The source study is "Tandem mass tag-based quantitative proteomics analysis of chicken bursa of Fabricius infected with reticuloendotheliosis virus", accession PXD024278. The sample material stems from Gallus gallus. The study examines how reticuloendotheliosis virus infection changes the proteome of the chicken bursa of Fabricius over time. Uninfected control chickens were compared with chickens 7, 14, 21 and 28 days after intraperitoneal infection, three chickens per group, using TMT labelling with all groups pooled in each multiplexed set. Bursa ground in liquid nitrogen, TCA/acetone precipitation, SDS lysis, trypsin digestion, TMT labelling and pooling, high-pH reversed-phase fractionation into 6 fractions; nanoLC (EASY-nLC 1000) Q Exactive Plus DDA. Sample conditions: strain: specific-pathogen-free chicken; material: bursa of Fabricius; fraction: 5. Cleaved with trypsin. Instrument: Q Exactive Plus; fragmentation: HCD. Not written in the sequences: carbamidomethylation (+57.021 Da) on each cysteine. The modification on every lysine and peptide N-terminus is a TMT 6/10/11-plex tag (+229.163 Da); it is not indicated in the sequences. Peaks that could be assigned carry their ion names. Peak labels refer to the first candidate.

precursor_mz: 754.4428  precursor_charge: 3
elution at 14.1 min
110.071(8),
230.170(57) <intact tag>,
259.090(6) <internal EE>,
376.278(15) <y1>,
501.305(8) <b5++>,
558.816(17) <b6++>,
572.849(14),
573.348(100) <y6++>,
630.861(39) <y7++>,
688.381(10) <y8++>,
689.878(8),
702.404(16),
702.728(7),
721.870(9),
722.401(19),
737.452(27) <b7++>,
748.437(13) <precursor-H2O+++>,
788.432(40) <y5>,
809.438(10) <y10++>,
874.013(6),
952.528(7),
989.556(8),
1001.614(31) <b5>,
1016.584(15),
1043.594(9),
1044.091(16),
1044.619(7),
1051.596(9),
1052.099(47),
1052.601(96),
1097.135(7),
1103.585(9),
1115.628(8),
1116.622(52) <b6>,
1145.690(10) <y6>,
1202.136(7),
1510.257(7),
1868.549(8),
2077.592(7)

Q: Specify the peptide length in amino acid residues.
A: Length: 12 residues.

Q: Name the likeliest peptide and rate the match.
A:
- GKLEDDKPGEEK 99%

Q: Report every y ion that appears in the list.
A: y1, y5, y6, y7, y8 and y10.